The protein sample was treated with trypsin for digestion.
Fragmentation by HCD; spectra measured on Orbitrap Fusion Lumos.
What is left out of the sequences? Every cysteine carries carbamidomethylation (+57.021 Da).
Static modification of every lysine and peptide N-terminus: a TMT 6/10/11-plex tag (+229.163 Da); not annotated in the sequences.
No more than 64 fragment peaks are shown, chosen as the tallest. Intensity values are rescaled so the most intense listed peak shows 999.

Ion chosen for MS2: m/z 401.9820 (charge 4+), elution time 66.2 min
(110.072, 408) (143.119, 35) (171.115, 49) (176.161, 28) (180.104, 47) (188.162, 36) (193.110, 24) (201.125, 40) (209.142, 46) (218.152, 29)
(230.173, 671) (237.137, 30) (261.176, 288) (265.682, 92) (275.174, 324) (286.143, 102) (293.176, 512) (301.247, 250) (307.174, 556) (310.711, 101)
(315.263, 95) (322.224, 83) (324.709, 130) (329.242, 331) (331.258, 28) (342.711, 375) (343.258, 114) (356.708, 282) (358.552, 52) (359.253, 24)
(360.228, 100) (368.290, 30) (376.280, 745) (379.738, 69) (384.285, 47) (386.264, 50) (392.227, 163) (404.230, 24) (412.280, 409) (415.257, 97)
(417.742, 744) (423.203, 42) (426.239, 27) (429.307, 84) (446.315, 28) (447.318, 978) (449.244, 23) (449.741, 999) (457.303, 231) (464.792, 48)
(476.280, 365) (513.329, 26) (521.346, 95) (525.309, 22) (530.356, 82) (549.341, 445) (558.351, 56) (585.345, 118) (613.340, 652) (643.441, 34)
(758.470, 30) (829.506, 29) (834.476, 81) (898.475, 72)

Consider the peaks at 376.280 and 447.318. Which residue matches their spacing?
The gap is 71.038, which matches alanine (A), residue mass 71.037.

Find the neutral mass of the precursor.
With 1.00728 as the proton mass, (m/z − 1.00728) × 4 = 1603.899 Da.

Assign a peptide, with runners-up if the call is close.
1. VM[Oxidation]HVADLM[Oxidation]AK (prob. 99%)

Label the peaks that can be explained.
110.07 H immonium; 143.12 internal VA-CO; 171.12 internal VA; 209.14 internal HV-CO; 230.17 tag ion; 237.14 internal HV; 286.14 internal VAD; 301.25 a1; 307.17 b3++; 329.24 b1; 356.71 b4++; 359.25 y1-NH3; 376.28 y1; 392.23 b5++; 412.28 b2-CH4SO; 423.20 internal HVAD; 429.31 y2-H2O; 447.32 y2; 449.74 b6++; 476.28 b2; 530.36 y3-CH4SO; 549.34 b3-CH4SO; 585.35 a3; 613.34 b3; 643.44 y4-CH4SO; 758.47 y5-CH4SO; 829.51 y6-CH4SO; 834.48 b6-CH4SO; 898.48 b6

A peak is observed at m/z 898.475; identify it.
The signal at m/z 898.475 corresponds to b6, namely the first 6 residues (VMHVAD), charge 1+.